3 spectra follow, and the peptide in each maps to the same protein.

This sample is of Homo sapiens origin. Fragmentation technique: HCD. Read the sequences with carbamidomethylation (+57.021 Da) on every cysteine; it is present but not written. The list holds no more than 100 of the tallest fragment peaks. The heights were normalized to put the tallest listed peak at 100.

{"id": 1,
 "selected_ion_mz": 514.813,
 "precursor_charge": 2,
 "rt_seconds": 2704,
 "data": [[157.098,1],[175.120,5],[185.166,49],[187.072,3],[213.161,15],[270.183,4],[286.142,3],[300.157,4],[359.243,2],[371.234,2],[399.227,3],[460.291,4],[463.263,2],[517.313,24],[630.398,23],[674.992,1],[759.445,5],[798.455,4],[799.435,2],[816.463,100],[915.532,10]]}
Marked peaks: int(VG) (157.10), y1 (175.12), a2 (185.17), int(GE) (187.07), b2 (213.16), b3 (270.18), int(VGE) (286.14), int(GEL) (300.16), y3 (359.24), a4 (371.23), b4 (399.23), y4 (460.29), y5 (517.31), y6 (630.40), y7 (759.45), y8-H2O (798.46), y8-NH3 (799.44), y8 (816.46), y9 (915.53)
Top hit: LVGELGTALR
Confidence in the match: 0.99

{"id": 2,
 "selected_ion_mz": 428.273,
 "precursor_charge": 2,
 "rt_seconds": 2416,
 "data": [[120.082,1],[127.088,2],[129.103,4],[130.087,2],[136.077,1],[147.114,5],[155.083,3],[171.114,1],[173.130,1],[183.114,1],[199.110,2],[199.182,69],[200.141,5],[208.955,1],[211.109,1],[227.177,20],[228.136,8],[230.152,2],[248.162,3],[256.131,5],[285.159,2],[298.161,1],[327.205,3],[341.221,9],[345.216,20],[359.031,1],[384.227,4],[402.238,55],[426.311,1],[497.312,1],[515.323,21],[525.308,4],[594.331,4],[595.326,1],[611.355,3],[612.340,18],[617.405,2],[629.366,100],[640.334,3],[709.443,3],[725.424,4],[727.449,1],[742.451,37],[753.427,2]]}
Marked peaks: int(GP-CO) (127.09), y1-H2O (129.10), y1-NH3 (130.09), y1 (147.11), int(GP) (155.08), int(IG) (171.11), int(PT) (199.11), a2 (199.18), int(LN-CO) (200.14), b2 (227.18), int(LN) (228.14), y2-H2O (230.15), y2 (248.16), int(GPT) (256.13), int(NIG) (285.16), y3-H2O (327.21), b3 (341.22), y3 (345.22), y4-H2O (384.23), y4 (402.24), y5-H2O (497.31), y5 (515.32), y6-H2O (611.36), y6-NH3 (612.34), y6 (629.37), y7-NH3 (725.42), y7 (742.45)
Top hit: LLNIGPTK
Confidence in the match: 0.99

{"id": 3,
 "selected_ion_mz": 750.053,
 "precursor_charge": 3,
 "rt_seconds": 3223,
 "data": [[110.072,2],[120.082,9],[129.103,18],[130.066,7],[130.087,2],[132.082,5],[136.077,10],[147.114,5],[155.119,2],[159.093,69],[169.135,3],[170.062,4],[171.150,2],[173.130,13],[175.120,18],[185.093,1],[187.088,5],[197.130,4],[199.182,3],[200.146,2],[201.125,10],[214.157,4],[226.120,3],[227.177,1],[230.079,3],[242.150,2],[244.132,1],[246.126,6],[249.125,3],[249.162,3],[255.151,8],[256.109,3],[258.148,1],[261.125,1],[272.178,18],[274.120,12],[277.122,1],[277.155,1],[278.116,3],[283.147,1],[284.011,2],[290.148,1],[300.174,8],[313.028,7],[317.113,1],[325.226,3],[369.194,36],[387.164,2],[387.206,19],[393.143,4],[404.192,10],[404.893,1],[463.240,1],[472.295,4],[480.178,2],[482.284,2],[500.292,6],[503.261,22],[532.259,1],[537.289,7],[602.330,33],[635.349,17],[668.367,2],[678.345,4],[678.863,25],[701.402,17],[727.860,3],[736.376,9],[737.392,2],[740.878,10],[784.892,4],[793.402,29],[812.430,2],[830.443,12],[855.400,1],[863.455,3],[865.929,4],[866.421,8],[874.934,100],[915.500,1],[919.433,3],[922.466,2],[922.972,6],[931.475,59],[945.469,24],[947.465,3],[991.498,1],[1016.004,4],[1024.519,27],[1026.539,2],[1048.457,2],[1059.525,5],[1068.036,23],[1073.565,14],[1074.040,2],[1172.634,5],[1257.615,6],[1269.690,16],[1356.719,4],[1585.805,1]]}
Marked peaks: imm. Y (136.08), imm. W (159.09), int(PV-CO) (169.14), a2 (173.13), y1 (175.12), int(SP) (185.09), int(PV) (197.13), b2 (201.13), int(ND) (230.08), int(KD) (244.13), int(SW-CO) (246.13), int(LY-CO) (249.16), int(SW-H2O) (256.11), int(WL-CO) (272.18), int(SW) (274.12), int(LY) (277.16), int(YN) (278.12), y2 (290.15), int(WL) (300.17), int(NDS) (317.11), int(PVK) (325.23), b3-H2O (369.19), y3-NH3 (387.16), b3 (387.21), int(YND) (393.14), y3 (404.19), int(WLY) (463.24), a4 (472.30), int(YNDS) (480.18), b4-H2O (482.28), b4 (500.29), y4 (503.26), y9^2+ (537.29), y5 (602.33), y11^2+ (635.35), int(PVKDEV) (668.37), y12^2+ (678.86), y6 (701.40), y13-NH3^2+ (727.86), y13^2+ (736.38), y14-NH3^2+ (784.89), y14^2+ (793.40), y7-H2O (812.43), y7 (830.44), y15-H2O^2+ (865.93), y15-NH3^2+ (866.42), y15^2+ (874.93), y16-H2O^2+ (922.47), b16^2+ (922.97), y16^2+ (931.48), y8 (945.47), y17-NH3^2+ (1016.00), y17^2+ (1024.52), y18-NH3^2+ (1059.53), y18^2+ (1068.04), y9 (1073.57), y10 (1172.63), y11 (1269.69), y12 (1356.72), y14 (1585.81)
Top hit: LSWLYNDSPVKDEVVVNDR
Confidence in the match: 0.99

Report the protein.
Tissue alpha-L-fucosidase (FUCA1, P04066).

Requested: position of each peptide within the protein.
LVGELGTALR (164-173), LSWLYNDSPVKDEVVVNDR (246-264), LLNIGPTK (336-343).

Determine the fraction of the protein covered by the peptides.
Coverage 8% (37/466 residues).